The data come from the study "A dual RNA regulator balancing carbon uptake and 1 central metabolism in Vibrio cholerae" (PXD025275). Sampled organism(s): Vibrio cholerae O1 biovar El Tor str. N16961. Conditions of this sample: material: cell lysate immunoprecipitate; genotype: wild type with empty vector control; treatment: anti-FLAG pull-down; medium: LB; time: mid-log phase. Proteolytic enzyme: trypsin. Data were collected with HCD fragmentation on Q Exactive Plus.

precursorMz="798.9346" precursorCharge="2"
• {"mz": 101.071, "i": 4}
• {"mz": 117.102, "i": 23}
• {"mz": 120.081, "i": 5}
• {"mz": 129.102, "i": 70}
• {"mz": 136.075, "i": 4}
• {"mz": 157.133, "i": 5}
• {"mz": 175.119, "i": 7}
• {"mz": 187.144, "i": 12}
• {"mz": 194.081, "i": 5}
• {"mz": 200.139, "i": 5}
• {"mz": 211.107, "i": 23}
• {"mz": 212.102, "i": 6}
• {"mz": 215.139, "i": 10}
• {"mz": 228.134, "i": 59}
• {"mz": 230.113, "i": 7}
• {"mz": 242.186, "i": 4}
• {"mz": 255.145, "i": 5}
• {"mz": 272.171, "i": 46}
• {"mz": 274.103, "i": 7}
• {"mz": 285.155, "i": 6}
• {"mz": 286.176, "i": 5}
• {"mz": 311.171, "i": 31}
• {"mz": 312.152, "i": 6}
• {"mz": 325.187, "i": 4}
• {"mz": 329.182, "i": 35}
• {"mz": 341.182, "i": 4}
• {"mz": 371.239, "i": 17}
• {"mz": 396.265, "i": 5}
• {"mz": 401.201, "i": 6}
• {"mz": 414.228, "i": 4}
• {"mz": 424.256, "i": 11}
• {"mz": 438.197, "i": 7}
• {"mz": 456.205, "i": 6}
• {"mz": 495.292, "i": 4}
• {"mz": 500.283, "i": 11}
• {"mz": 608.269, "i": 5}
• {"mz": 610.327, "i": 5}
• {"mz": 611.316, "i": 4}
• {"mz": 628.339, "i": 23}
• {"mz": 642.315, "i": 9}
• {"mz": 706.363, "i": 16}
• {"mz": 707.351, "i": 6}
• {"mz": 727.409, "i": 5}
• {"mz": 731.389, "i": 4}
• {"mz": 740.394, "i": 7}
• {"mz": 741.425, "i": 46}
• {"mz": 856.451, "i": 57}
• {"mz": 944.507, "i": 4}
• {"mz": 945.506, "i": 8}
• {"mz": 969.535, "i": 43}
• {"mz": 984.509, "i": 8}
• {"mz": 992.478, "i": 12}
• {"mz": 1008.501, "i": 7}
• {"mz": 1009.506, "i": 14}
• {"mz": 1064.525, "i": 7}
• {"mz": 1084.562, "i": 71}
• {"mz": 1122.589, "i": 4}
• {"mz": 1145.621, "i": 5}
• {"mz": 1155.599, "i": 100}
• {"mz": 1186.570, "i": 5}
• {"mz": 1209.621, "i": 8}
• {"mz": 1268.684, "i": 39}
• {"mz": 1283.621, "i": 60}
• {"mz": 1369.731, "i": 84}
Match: VQTLADIDLQEVPR
Confidence: almost certain, 99%
Formula: C69H117N19O24
Calculated mass: 1595.8519 Da
Share of listed intensity explained: 54%
Precursor neutral mass: 1595.855 Da
Order not fixed by the main ion series: V1-Q2, D6-Q10
Marked peaks:
101.071,imm Q
175.119,y1
187.144,internal-TL-CO
200.139,a2
211.107,b2-NH3
212.102,internal-QT-H2O
215.139,internal-TL
228.134,b2
230.113,internal-QT
255.145,y2-NH3
272.171,y2
286.176,internal-TLA
311.171,b3-H2O
312.152,b3-NH3
329.182,b3
371.239,y3
401.201,internal-TLAD
424.256,b4-H2O
495.292,b5-H2O
500.283,y4
611.316,y5-NH3
740.394,y13-H2O^2
1084.562,y9
1155.599,y10
1268.684,y11
1369.731,y12